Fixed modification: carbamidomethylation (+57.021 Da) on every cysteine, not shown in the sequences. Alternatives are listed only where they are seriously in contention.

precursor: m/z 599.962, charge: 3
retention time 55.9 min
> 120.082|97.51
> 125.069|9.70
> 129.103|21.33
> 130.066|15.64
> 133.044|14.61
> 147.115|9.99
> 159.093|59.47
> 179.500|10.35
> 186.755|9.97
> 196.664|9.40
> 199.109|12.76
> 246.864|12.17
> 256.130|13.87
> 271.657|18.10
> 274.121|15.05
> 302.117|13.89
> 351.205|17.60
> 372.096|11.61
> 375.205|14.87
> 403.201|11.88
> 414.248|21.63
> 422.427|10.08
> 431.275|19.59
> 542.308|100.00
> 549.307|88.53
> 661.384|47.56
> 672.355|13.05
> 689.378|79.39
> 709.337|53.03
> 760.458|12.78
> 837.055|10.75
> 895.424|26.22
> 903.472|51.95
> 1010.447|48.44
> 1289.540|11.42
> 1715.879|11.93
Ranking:
  (carb)-RTIQFVDWCPTGFK (confidence 85%)
  something else (confidence 15%)
Formula: C82H120N22O22S | Theoretical neutral mass: 1796.8668 Da | Cleavages seen: 9 of 13 | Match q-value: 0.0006 | Precursor neutral mass: 1796.864 Da | Residues whose order the peaks leave open: R1-I3, P10-T11, G12-F13
Assigned peaks:
m/z 120.082: immonium F
m/z 129.103: y1-18
m/z 133.044: immonium C(cam)
m/z 147.115: y1
m/z 159.093: immonium W
m/z 199.109: PT internal
m/z 256.130: PTG internal
m/z 271.657: b4^2
m/z 274.121: DW-28 internal
m/z 302.117: DW internal
m/z 351.205: y3
m/z 375.205: QFV internal
m/z 403.201: PTGF internal
m/z 414.248: b3
m/z 542.308: b4
m/z 549.307: y5
m/z 661.384: a5
m/z 672.355: b5-17
m/z 689.378: b5
m/z 709.337: y6
m/z 895.424: y7
m/z 903.472: b7
m/z 1010.447: y8

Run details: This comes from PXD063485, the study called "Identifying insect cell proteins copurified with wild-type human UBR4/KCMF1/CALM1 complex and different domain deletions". The analysed material came from Trichoplusia ni. Recorded for this sample: strain: High Five cells; material: purified recombinant human UBR4/KCMF1/CALM1 complex with copurified insect proteins; extract: HisTrap affinity and size-exclusion purification. Digested with trypsin. Instrument: Orbitrap Exploris 480 (fragmentation by HCD).